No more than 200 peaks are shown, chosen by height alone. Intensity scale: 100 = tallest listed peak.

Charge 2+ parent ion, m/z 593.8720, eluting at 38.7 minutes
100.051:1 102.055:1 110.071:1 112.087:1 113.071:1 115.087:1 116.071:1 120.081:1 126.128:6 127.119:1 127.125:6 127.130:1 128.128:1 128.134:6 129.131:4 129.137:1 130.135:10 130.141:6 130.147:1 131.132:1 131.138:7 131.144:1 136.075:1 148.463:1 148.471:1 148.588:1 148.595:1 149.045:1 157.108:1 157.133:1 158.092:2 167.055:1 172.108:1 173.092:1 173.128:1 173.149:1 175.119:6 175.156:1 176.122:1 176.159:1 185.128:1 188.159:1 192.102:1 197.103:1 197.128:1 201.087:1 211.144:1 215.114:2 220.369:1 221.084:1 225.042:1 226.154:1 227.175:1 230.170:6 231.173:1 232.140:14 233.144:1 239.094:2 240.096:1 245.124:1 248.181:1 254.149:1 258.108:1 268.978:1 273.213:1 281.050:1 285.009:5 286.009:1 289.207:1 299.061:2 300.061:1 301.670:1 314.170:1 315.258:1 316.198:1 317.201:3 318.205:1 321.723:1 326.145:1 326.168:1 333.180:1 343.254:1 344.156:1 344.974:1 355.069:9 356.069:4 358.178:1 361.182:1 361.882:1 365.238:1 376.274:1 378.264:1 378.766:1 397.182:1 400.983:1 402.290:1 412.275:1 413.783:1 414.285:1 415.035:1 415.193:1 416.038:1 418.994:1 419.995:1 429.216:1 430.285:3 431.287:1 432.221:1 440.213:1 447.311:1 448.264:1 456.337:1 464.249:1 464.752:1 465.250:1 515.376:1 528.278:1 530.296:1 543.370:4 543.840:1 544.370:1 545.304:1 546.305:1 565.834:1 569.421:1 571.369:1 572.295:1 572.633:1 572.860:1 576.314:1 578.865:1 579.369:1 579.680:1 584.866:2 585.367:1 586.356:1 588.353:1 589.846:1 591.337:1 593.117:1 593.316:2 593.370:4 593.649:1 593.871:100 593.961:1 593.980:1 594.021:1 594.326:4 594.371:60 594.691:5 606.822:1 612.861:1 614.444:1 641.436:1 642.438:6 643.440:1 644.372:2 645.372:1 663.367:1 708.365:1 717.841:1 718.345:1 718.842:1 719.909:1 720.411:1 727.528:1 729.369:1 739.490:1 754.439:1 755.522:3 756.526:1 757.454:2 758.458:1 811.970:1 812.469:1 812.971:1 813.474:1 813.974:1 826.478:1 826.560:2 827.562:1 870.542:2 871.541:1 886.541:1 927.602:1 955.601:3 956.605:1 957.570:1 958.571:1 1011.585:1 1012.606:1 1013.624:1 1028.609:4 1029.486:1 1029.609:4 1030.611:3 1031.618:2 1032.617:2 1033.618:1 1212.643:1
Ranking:
  [TMT6plex]-SIIVLAEGR (confidence 99%)
Modifications: a TMT 6/10/11-plex tag on the N-terminus
Share of listed intensity explained: 58%
Bonds covered: 8 of 8
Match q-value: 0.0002
Precursor neutral mass: 1185.729 Da
Fragment annotation: [(593.871, "p^2+"), (232.140, "y2"), (130.135, "reporter"), (131.138, "reporter"), (230.170, "intact tag"), (175.119, "y1"), (126.128, "reporter"), (128.134, "reporter"), (642.438, "b4"), (127.125, "reporter"), (130.141, "reporter"), (543.370, "b3"), (129.131, "reporter"), (755.522, "b5"), (317.201, "b1"), (430.285, "b2"), (955.601, "b7"), (826.560, "b6"), (158.092, "y1-17"), (757.454, "y7"), (215.114, "y2-17"), (584.866, "p-18^2+"), (644.372, "y6"), (870.542, "y8"), (643.440, "b4 13C"), (956.605, "b7 13C"), (112.087, "imm. R-17"), (756.526, "b5 13C"), (545.304, "y5"), (827.562, "b6 13C"), (585.367, "p-18^2+ 13C"), (402.290, "a2"), (344.156, "y3-17"), (432.221, "y4"), (102.055, "imm. E"), (233.144, "y2 13C"), (289.207, "a1"), (415.193, "y4-17"), (128.128, "reporter"), (544.370, "b3 13C"), (871.541, "y8 13C"), (240.096, "int AEG-18"), (758.458, "y7 13C"), (129.137, "reporter"), (201.087, "int AE"), (185.128, "int LA"), (157.108, "y1-18"), (173.092, "int AE-28"), (361.182, "y3"), (231.173, "intact tag 13C"), (515.376, "a3"), (645.372, "y6 13C"), (127.130, "reporter"), (412.275, "b2-18"), (546.305, "y5 13C"), (318.205, "b1 13C"), (431.287, "b2 13C"), (927.602, "a7"), (130.147, "reporter"), (131.144, "reporter"), (314.170, "int LAE"), (528.278, "y5-17"), (127.119, "reporter"), (258.108, "int AEG"), (176.122, "y1 13C"), (131.132, "reporter"), (227.175, "int II"), (614.444, "a4"), (727.528, "a5"), (157.133, "int LA-28")]

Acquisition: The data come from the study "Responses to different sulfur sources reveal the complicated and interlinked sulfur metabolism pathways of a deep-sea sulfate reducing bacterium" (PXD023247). The sample analysed here came from Oceanidesulfovibrio marinus. Sample conditions: run type: fraction series; strain: CS1; material: cells. Proteolysis was carried out with trypsin. MS2 spectra: HCD, acquired on Q Exactive Plus.